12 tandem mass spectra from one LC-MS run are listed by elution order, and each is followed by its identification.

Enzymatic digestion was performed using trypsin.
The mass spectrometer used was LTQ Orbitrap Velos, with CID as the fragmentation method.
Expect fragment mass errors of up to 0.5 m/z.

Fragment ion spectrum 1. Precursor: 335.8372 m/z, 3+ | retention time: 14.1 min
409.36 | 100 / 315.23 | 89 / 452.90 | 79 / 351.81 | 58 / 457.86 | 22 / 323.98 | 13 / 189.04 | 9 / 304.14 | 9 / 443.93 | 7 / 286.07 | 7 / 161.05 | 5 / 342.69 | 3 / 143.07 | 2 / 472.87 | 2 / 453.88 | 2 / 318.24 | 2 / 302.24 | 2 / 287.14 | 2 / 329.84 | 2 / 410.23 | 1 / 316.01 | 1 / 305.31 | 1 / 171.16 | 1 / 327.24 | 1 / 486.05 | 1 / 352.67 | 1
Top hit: TSDERLER [almost certain]
Modified residues: none | Observed mass: 1004.490 Da
Identified fragments:
a2 161.05
b2 189.04
y7^3 302.24
y2 or b3 304.14
y5^2 or b6^2 351.81
y6^2 409.36
y7^2 452.90

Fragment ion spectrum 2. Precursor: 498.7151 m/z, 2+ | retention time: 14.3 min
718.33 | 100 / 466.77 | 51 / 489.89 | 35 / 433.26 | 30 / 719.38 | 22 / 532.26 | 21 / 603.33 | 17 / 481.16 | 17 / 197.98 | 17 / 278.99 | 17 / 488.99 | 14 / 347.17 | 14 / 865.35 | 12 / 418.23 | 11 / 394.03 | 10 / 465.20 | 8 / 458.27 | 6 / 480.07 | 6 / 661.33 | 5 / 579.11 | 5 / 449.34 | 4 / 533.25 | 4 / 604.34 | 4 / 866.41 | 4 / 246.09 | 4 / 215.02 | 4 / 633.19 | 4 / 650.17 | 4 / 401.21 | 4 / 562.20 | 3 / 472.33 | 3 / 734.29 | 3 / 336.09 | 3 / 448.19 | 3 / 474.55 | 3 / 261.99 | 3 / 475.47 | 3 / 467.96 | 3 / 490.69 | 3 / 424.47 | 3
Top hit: MM(ox)DANATAR [almost certain]
Modified residues: oxidation on M2 | Observed mass: 995.416 Da
Identified fragments:
y2 246.09
b2-NH3 261.99
b2 278.99
y3 347.17
b3 394.03
y4-NH3 401.21
y4 418.23
y8^2 433.26
b4 465.20
precursor-H2O^2 489.89
y5 532.26
y5 13C 533.25
b5-NH3 562.20
b5 579.11
y6 603.33
y6 13C 604.34
b6-NH3 633.19
b6 650.17
y7 718.33
y7 13C 719.38
b7-NH3 734.29
y8 865.35
y8 13C 866.41

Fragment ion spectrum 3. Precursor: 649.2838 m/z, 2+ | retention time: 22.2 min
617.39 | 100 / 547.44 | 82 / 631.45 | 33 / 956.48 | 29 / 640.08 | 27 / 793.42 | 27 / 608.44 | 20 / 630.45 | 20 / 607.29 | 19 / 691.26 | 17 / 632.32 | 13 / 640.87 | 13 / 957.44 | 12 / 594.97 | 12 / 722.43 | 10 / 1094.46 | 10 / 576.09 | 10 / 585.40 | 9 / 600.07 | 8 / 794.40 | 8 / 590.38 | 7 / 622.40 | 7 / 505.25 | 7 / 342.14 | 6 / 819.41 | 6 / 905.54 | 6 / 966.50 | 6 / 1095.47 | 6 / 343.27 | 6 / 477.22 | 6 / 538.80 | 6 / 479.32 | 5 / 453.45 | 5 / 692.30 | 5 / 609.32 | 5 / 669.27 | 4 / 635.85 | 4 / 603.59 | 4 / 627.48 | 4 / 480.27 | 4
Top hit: M(ox)GHYADQFQGK [almost certain]
Modified residues: oxidation on M1 | Observed mass: 1296.553 Da
Identified fragments:
b3 342.14
a4 477.22
y4 479.32
b4 505.25
y9^2 547.44
y5-NH3 590.38
y5 607.29
precursor-H2O^2 640.08
b6 691.26
b6 13C 692.30
y6 722.43
y7 793.42
y7 13C 794.40
b7 819.41
y8 956.48
y8 13C 957.44
b8 966.50
b9 1094.46
b9 13C 1095.47

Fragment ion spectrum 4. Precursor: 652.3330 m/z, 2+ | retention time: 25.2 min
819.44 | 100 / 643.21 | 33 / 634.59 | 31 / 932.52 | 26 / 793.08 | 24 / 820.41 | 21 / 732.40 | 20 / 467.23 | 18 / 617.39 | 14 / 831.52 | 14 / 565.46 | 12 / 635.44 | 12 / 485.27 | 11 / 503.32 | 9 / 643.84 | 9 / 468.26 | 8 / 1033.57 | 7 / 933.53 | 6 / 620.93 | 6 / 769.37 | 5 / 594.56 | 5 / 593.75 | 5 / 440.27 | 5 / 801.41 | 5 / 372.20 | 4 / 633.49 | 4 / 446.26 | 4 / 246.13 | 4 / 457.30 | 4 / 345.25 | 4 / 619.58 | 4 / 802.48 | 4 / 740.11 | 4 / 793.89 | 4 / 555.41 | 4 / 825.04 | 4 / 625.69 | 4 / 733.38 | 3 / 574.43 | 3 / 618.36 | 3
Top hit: VGNTLSDNGTVAR [almost certain]
Modified residues: none | Observed mass: 1302.651 Da
Identified fragments:
y2 246.13
y3 345.25
b4 372.20
y4 446.26
a5 457.30
b5-H2O or y9^2 467.23
b5 485.27
y5 503.32
b6-NH3 555.41
y11-H2O^2 565.46
y11^2 574.43
y6 617.39
y6 13C 618.36
precursor-H2O^2 643.21
y7 732.40
y7 13C 733.38
y8 819.44
y8 13C 820.41
y9 932.52
y9 13C 933.53
y10 1033.57

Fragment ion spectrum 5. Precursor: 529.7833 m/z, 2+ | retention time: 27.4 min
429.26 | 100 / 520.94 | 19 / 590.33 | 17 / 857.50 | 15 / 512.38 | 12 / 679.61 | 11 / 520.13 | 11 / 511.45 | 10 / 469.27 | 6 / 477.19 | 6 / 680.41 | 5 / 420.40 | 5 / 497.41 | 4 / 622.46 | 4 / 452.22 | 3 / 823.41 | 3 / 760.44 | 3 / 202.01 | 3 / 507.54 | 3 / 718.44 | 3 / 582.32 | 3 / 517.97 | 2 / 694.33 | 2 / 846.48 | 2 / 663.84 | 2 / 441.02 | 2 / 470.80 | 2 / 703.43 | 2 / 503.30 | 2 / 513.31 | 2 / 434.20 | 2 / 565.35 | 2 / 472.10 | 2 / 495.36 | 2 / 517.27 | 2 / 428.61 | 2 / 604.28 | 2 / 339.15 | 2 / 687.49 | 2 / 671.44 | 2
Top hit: SNPGILNTSR [almost certain]
Modified residues: none | Observed mass: 1057.552 Da
Identified fragments:
b2 202.01
b4-NH3 339.15
y8^2 429.26
b5-NH3 452.22
b5 469.27
y4 477.19
precursor-H2O^2 520.94
b6 582.32
y5 590.33
y6 703.43
y7 760.44
y8 857.50

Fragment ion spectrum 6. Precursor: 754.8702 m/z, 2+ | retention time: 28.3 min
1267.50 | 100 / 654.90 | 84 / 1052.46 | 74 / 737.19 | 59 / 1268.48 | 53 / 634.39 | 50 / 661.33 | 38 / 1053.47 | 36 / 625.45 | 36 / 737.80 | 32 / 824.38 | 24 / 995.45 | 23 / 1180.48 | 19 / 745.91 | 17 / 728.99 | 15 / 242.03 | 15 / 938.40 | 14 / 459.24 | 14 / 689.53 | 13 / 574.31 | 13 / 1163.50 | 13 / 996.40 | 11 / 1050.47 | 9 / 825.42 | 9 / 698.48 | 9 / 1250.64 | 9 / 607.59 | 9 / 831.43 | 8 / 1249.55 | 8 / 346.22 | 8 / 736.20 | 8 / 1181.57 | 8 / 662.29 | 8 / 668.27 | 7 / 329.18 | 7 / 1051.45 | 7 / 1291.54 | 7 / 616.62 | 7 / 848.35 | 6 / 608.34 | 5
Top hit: LQSQGGNYSDLQAK [almost certain]
Modified residues: none | Observed mass: 1507.726 Da
Identified fragments:
b2 242.03
y3 346.22
y4 459.24
y5 574.31
y12-H2O^2 625.45
y12^2 634.39
y6 661.33
y6 13C 662.29
b7-NH3 668.27
y13-H2O^2 689.53
y13^2 698.48
precursor-H2O^2 745.91
y7 824.38
y7 13C 825.42
b8-NH3 831.43
b8 848.35
y8 938.40
y9 995.45
y9 13C 996.40
b10 1050.47
b10 13C 1051.45
y10 1052.46
y10 13C 1053.47
b11 1163.50
y11 1180.48
y11 13C 1181.57
y12-H2O 1249.55
y12 1267.50
y12 13C 1268.48
b12 1291.54

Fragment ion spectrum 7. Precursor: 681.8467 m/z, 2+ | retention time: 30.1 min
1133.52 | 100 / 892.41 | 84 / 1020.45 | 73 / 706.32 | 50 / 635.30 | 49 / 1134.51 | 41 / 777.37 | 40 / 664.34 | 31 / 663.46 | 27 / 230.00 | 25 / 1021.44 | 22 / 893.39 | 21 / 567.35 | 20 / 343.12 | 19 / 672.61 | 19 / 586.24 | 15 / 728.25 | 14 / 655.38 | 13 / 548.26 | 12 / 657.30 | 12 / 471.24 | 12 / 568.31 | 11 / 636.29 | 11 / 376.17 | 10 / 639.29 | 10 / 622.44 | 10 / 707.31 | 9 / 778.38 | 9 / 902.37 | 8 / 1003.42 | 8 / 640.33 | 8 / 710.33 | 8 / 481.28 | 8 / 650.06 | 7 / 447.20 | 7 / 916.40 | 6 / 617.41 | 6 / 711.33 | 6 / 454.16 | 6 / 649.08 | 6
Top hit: TQLQDAASTASAAK [almost certain]
Modified residues: none | Observed mass: 1361.679 Da
Identified fragments:
b2 230.00
b3 343.12
y4 376.17
y5 447.20
b4-NH3 454.16
b4 471.24
y6 548.26
y12^2 567.35
b5 586.24
y7-H2O 617.41
y13-H2O^2 622.44
y7 635.30
y7 13C 636.29
b6-H2O 639.29
b6 657.30
precursor-H2O^2 672.61
y8 706.32
y8 13C 707.31
b7-H2O 710.33
b7 728.25
y9 777.37
y9 13C 778.38
y10 892.41
y10 13C 893.39
b9 916.40
y11-NH3 1003.42
y11 1020.45
y11 13C 1021.44
y12 1133.52
y12 13C 1134.51

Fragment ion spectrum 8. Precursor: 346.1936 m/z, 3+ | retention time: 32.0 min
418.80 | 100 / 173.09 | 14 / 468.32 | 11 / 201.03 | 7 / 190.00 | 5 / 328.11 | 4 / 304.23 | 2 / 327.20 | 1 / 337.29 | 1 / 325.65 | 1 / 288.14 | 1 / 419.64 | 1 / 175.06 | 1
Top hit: KAFIDDSLK [highly likely]
Modified residues: none | Observed mass: 1035.559 Da
Identified fragments:
y7^2 418.80

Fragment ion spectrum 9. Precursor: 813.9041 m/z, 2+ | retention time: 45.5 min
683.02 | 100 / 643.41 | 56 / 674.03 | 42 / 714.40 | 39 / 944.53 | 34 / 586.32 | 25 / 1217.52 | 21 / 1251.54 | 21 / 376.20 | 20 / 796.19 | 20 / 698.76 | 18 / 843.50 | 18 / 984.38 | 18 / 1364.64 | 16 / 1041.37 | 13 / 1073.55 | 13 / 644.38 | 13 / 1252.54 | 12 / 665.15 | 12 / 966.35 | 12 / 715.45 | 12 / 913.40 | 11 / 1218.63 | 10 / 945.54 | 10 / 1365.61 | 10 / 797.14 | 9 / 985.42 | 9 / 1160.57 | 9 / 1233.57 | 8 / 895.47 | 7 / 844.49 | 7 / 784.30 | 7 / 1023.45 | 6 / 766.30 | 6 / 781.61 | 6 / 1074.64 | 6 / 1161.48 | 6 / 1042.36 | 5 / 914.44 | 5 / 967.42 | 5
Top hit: YVFGSETEAGPITQK [almost certain]
Modified residues: none | Observed mass: 1625.794 Da
Identified fragments:
y3 376.20
y5 586.32
y6 643.41
y6 13C 644.38
b6-H2O 665.15
y13-H2O^2 674.03
y13^2 683.02
y7 714.40
y7 13C 715.45
b7-H2O 766.30
b7 784.30
y8 843.50
y8 13C 844.49
b8-H2O 895.47
b8 913.40
b8 13C 914.44
y9 944.53
y9 13C 945.54
b9-H2O 966.35
b9 984.38
b9 13C 985.42
b10-H2O 1023.45
b10 1041.37
b10 13C 1042.36
y10 1073.55
y10 13C 1074.64
y11 1160.57
y11 13C 1161.48
y12 1217.52
y12 13C 1218.63
b12-H2O 1233.57
b12 1251.54
b12 13C 1252.54
y13 1364.64
y13 13C 1365.61

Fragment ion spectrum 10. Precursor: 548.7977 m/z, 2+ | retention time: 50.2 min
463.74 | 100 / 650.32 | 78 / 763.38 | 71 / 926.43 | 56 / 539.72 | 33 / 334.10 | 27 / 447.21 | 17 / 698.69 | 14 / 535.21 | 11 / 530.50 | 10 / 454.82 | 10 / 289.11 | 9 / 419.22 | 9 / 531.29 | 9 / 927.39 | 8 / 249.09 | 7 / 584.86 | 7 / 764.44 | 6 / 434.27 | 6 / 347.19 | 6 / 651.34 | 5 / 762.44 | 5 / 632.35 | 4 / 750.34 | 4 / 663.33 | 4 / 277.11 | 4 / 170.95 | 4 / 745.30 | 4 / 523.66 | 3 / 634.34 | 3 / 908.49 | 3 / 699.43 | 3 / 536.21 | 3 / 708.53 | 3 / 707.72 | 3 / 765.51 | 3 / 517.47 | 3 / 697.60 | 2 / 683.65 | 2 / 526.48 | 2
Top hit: GLYIDTSSLK [almost certain]
Modified residues: none | Observed mass: 1095.581 Da
Identified fragments:
b2 170.95
b3 334.10
y3 347.19
a4 419.22
y4 434.27
b4 447.21
y8-H2O^2 454.82
y8^2 463.74
y5 535.21
y5 13C 536.21
precursor-H2O^2 539.72
y6-H2O 632.35
y6 650.32
y6 13C 651.34
b6 663.33
y7-H2O 745.30
b7 750.34
y7 763.38
y7 13C 764.44
y8-H2O 908.49
y8 926.43
y8 13C 927.39

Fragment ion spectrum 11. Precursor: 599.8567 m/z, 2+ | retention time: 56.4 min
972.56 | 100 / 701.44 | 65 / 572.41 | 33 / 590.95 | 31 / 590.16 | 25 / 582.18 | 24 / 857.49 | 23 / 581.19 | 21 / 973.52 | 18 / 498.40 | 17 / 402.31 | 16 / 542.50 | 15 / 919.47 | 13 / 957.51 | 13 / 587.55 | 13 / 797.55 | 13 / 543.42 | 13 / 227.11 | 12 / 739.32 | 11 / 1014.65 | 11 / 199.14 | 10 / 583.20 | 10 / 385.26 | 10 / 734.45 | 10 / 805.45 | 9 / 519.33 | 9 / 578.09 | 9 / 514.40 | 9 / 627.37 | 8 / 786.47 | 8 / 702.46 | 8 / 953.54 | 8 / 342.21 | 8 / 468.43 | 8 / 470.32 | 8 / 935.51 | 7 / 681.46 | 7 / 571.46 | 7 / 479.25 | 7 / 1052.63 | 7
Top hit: ILDGVEGIGVVK [almost certain]
Modified residues: none | Observed mass: 1197.699 Da
Identified fragments:
a2 199.14
b2 227.11
b3 342.21
y4-NH3 385.26
y4 402.31
a5 470.32
b5 or y5-NH3 498.40
y6 572.41
precursor-H2O^2 590.95
b6 627.37
y7 701.44
y7 13C 702.46
b8 797.55
y9 857.49
b10-H2O 935.51
b10 953.54
y10 972.56
y10 13C 973.52
b11 1052.63

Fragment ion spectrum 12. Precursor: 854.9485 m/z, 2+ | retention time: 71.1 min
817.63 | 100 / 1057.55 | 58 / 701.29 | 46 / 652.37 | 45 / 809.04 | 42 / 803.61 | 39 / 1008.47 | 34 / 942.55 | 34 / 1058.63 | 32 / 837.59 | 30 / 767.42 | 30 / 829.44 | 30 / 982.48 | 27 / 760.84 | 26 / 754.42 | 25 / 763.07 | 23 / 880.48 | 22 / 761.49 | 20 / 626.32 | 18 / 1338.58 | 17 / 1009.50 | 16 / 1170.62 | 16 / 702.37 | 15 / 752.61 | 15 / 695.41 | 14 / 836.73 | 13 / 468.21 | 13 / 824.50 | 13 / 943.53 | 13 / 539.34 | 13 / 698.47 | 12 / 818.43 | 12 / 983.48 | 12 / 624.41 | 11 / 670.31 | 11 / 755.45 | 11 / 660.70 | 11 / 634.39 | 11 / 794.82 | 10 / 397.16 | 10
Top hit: LAEGPAIDLKPWDNIG [almost certain]
Modified residues: none | Observed mass: 1707.882 Da
Identified fragments:
b5 468.21
b6 539.34
a7 624.41
b7-H2O 634.39
b7 652.37
y13^2 698.47
y6 701.29
y6 13C 702.37
y14^2 763.07
b8 767.42
b15^2 817.63
y7 829.44
b9 880.48
y8 942.55
y8 13C 943.53
b10 1008.47
b10 13C 1009.50
y9 1057.55
y9 13C 1058.63
y10 1170.62
y12 1338.58